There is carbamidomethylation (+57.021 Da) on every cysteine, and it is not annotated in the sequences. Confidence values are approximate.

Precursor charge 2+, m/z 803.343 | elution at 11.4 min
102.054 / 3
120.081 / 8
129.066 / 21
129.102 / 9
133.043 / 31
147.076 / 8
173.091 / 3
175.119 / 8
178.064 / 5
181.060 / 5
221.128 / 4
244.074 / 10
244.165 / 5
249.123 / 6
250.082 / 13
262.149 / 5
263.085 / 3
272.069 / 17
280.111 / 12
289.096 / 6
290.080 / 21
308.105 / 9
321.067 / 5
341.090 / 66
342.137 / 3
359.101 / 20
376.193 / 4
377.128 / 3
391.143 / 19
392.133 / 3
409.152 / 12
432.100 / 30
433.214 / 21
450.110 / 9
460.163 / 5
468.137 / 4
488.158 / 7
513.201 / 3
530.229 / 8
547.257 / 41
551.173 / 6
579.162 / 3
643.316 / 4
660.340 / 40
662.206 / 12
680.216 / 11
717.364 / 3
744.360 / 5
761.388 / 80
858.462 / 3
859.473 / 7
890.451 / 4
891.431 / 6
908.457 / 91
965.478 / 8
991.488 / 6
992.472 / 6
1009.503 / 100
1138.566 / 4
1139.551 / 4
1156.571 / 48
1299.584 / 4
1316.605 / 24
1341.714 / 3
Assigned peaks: 175.119 is y1 +R | 262.149 is y2 +S | 376.193 is y3 +N | 433.214 is y4 +G | 547.257 is y5 +N | 660.340 is y6 +L | 761.388 is y7 +T | 908.457 is y8 +F | 1009.503 is y9 +T | 1156.571 is y10 +F | 1316.605 is y11 +C | 290.080 is b2 +EC | 450.110 is b3 +C | 530.229 is y5-17 | 643.316 is y6-17 | 744.360 is y7-17 | 890.451 is y8-18 | 891.431 is y8-17 | 991.488 is y9-18 | 992.472 is y9-17 | 1138.566 is y10-18 | 1139.551 is y10-17 | 1299.584 is y11-17 | 272.069 is b2-18 | 432.100 is b3-18 | 579.162 is b4-18 | 680.216 is b5-18 | 102.054 is a1 | 221.128 is int FT-28 | 249.123 is int FT | 280.111 is int CF-28 | 308.105 is int CF | 321.067 is int CC | 391.143 is int CFT-18 | 409.152 is int CFT | 468.137 is int CCF | 120.081 is immonium F | 133.043 is immonium C(cam)
Interpretation: ECCFTFTLNGNSR
Conf.: 0.99
Formula: C66H100N20O23S2
Calculated mass: 1604.6712 Da
Explained intensity: 75%
Order taken from the database: E1-C2

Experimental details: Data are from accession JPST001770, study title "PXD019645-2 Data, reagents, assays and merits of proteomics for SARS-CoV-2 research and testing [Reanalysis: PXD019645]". Cleavage enzyme: trypsin. Acquisition was done on Orbitrap Fusion Lumos.